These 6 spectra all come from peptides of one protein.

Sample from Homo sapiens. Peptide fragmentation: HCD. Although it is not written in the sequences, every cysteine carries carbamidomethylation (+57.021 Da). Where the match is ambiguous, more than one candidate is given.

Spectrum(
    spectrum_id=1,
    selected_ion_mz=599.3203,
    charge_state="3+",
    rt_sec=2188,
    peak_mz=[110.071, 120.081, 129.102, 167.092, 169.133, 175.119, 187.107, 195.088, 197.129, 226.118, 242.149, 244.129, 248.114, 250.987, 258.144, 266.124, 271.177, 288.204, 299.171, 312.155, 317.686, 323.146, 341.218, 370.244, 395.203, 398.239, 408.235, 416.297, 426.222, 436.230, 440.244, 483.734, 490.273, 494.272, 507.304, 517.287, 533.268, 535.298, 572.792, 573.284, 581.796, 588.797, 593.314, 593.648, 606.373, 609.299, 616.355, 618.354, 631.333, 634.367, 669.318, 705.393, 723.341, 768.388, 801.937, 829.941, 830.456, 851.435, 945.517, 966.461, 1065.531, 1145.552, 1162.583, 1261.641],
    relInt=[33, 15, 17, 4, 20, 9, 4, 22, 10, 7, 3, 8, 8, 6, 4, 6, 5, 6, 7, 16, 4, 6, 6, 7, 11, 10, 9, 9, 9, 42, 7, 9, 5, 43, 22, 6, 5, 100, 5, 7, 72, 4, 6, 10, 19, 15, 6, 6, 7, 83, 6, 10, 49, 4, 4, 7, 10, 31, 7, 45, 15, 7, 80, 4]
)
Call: HGAGLVVPVDKNDVGYR
Conf.: very strong
Competing matches: nothing close
Ion assignments: 535.298 (b6), 634.367 (b7), 1162.583 (y10), 581.796 (y10++), 723.341 (y6), 966.461 (y8), 494.272 (y4), 436.230 (b5), 110.071 (imm. H), 851.435 (y7), 507.304 (a6), 195.088 (b2), 169.133 (internal VP-CO), 606.373 (a7), 312.155 (internal PVD), 609.299 (y5), 1065.531 (y9), 395.203 (y3), 197.129 (internal VP), 593.648 (precursor-NH3+++), 426.222 (y7++), 175.119 (y1), 483.734 (y8++), 408.235 (a5), 248.114 (b3-H2O), 244.129 (internal DK), 631.333 (y11++), 299.171 (internal GAGL), 1145.552 (y10-NH3), 573.284 (y10-NH3++), 829.941 (y16++), 945.517 (b10), 669.318 (internal PVDKND), 323.146 (b4), 266.124 (b3), 616.355 (b7-H2O), 517.287 (b6-H2O), 593.314 (precursor-H2O+++), 341.218 (internal AGLV), 533.268 (y9++), 572.792 (y10-H2O++), 1261.641 (y11), 317.686 (b7++), 167.092 (a2), 242.149 (internal AGL)

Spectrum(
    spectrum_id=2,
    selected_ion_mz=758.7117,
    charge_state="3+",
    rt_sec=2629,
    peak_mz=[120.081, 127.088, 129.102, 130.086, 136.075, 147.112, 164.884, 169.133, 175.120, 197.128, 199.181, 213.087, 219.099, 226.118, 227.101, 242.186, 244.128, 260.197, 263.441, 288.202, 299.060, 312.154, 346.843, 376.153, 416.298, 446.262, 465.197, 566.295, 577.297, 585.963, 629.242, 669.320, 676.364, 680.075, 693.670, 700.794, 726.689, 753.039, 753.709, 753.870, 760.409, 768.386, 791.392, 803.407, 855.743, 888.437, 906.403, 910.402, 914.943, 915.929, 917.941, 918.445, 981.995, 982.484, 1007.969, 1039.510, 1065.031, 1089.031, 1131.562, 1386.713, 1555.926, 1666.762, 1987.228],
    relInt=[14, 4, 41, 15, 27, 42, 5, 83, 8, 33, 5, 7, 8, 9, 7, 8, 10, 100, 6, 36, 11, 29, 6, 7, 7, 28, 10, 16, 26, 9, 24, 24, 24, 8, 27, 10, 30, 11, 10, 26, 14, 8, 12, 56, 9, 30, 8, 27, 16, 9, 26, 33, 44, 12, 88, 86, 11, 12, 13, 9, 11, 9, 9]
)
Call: PVDKNDVGYRELPETDADLK
Conf.: very strong
Competing matches: nothing close
Ion assignments: 260.197 (y2), 1007.969 (b18++), 1039.510 (y18++), 169.133 (a2), 803.407 (y14++), 981.995 (y17++), 147.112 (y1), 129.102 (y1-H2O), 197.128 (b2), 918.445 (y16++ M+1), 888.437 (y8), 312.154 (b3), 446.262 (y4), 136.075 (imm. Y), 917.941 (y16++), 753.870 (y13++), 669.320 (b6), 629.242 (internal PETDAD), 914.943 (b16++), 130.086 (y1-NH3), 1089.031 (y19++), 791.392 (y7), 753.039 (precursor-NH3+++), 244.128 (internal DK), 1386.713 (b12), 242.186 (y2-H2O), 768.386 (b7), 227.101 (internal PE)

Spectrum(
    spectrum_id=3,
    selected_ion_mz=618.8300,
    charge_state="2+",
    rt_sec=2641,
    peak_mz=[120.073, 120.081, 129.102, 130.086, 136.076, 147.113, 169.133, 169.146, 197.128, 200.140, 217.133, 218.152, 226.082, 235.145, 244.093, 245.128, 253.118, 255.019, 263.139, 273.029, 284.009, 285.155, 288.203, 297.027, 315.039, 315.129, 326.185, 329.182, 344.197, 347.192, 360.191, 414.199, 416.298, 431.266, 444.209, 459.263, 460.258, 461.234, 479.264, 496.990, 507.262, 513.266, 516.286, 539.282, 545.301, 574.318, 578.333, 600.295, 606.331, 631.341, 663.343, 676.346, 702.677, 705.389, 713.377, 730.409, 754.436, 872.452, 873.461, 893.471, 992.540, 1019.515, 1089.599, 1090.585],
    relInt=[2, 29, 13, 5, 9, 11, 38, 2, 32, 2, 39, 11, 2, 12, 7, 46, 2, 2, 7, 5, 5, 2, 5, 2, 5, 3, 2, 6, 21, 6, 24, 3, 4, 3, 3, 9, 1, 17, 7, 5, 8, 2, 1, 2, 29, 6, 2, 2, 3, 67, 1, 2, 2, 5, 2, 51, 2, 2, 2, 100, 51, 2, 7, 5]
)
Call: FPVYVGINEAK
Conf.: strong
Competing matches: nothing close
Ion assignments: 893.471 (y8), 631.341 (y6), 730.409 (y7), 992.540 (y9), 245.128 (b2), 217.133 (a2), 169.133 (internal PV-CO), 197.128 (internal PV), 545.301 (y10++), 120.081 (imm. F), 360.191 (internal PVY), 344.197 (b3), 461.234 (y4), 129.102 (y1-H2O), 235.145 (internal VY-CO), 218.152 (y2), 147.113 (y1), 136.076 (imm. Y), 459.263 (internal PVYV), 507.262 (b4), 479.264 (a4), 263.139 (internal VY), 1089.599 (y10), 244.093 (internal NE), 329.182 (y3-H2O), 347.192 (y3), 574.318 (y5), 130.086 (y1-NH3), 315.129 (internal NEA), 414.199 (internal GINE), 606.331 (b5), 444.209 (y4-NH3), 200.140 (y2-H2O), 578.333 (a5), 226.082 (internal NE-H2O), 285.155 (internal GIN), 713.377 (y7-NH3), 326.185 (b3-H2O), 1019.515 (b9), 663.343 (b6)

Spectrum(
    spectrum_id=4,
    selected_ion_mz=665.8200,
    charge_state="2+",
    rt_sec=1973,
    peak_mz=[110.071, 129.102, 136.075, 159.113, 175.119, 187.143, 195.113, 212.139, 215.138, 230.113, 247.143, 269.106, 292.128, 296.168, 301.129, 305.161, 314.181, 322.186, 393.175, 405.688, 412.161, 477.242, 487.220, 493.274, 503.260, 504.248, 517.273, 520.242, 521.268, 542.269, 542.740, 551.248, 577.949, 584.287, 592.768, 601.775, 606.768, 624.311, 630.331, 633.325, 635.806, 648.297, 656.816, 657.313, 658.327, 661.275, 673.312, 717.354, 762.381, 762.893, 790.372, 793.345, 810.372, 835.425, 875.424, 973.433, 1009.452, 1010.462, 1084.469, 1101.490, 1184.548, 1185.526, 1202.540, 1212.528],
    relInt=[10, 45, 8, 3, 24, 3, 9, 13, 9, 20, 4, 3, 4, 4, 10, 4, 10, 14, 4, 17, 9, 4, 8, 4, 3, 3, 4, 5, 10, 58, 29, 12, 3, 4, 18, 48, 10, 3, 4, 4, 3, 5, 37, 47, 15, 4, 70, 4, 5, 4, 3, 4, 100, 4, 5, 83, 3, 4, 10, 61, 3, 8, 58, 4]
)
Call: KTQYHMGYFR
Conf.: very strong
Competing matches: nothing close
Ion assignments: 810.372 (y6), 973.433 (y7), 673.312 (y5), 1101.490 (y8), 1202.540 (y9), 542.269 (y4), 601.775 (y9++), 657.313 (precursor-NH3++), 656.816 (precursor-H2O++), 542.740 (y8-NH3++), 175.119 (y1), 230.113 (internal TQ), 592.768 (y9-H2O++), 405.688 (y6++), 658.327 (b5), 322.186 (y2), 212.139 (b2-H2O), 551.248 (y8++), 110.071 (imm. H), 521.268 (b4), 301.129 (internal YH), 1084.469 (y8-NH3), 487.220 (y7++), 1185.526 (y9-NH3), 136.075 (imm. Y), 305.161 (y2-NH3), 292.128 (internal QY), 493.274 (a4), 1010.462 (b8 M+1), 393.175 (internal TQY), 793.345 (y6-NH3), 630.331 (a5), 504.248 (b4-NH3), 1009.452 (b8), 269.106 (internal HM), 503.260 (b4-H2O)

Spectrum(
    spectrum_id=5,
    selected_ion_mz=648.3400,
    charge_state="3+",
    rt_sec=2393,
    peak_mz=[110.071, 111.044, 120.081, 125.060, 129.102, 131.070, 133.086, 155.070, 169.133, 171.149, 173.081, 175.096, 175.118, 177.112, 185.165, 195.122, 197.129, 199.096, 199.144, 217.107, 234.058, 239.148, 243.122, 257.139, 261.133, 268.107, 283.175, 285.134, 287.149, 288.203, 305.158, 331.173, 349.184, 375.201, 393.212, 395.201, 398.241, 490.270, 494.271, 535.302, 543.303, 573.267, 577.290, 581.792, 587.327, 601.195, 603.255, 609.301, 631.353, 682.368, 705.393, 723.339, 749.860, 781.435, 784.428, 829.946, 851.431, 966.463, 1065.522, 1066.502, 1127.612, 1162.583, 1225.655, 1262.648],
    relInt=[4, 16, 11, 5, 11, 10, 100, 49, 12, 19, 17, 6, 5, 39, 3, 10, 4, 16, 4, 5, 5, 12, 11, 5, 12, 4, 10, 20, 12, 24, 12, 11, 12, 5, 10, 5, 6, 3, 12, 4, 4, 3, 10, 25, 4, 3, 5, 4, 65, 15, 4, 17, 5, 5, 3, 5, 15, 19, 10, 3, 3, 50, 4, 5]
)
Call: FHGAGLVVPVDKNDVGYR
Conf.: very strong
Competing matches: nothing close
Ion assignments: 1162.583 (y10), 581.792 (y10++), 285.134 (b2), 966.463 (y8), 723.339 (y6), 682.368 (b7), 851.431 (y7), 494.271 (y4), 305.158 (y5++), 120.081 (imm. F), 1065.522 (y9), 829.946 (y16++), 257.139 (a2), 175.118 (y1), 781.435 (b8), 395.201 (y3), 110.071 (imm. H), 609.301 (y5)

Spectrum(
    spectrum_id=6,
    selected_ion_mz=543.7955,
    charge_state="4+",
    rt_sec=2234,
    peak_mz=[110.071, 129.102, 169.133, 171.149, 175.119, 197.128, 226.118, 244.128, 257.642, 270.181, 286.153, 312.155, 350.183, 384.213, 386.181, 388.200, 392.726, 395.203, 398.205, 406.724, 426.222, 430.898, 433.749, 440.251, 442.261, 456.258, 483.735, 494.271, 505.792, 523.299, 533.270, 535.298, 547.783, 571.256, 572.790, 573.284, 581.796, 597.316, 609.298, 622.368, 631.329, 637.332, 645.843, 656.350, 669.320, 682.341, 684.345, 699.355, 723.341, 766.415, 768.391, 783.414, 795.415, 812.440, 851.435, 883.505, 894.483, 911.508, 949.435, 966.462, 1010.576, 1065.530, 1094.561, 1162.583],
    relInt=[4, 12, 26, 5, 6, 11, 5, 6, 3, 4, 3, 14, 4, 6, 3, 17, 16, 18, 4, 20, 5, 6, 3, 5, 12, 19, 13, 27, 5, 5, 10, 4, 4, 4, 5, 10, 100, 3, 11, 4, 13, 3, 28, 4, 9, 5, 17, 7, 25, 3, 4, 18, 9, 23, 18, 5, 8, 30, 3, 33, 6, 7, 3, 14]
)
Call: KTFHGAGLVVPVDKNDVGYR
Conf.: very strong
Competing matches: nothing close
Ion assignments: 581.796 (y10++), 966.462 (y8), 911.508 (b9), 494.271 (y4), 169.133 (internal VP-CO), 723.341 (y6), 812.440 (b8), 406.724 (b8++), 456.258 (b9++), 851.435 (y7), 395.203 (y3), 388.200 (y10+++), 1162.583 (y10), 312.155 (internal PVD), 483.735 (y8++), 631.329 (y11++), 197.128 (internal VP), 609.298 (y5), 533.270 (y9++), 573.284 (y10-NH3++), 669.320 (internal PVDKND), 795.415 (b8-NH3), 894.483 (b9-NH3), 1065.530 (y9), 699.355 (b7), 244.128 (internal DK), 1010.576 (b10), 175.119 (y1), 505.792 (b10++), 426.222 (y7++), 440.251 (internal PVDK), 572.790 (y10-H2O++), 110.071 (imm. H), 270.181 (internal GLV), 350.183 (b7++), 949.435 (y8-NH3), 386.181 (internal TFH), 286.153 (b5++), 257.642 (b4++)

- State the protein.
  Histone PARylation factor 1 (HPF1, Q9NWY4).

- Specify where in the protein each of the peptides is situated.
  KTQYHMGYFR (124-133), FPVYVGINEAK (139-149), KTFHGAGLVVPVDKNDVGYR (220-239), FHGAGLVVPVDKNDVGYR (222-239), HGAGLVVPVDKNDVGYR (223-239), PVDKNDVGYRELPETDADLK (230-249).

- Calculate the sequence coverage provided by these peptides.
  15% (51 of 346 residues).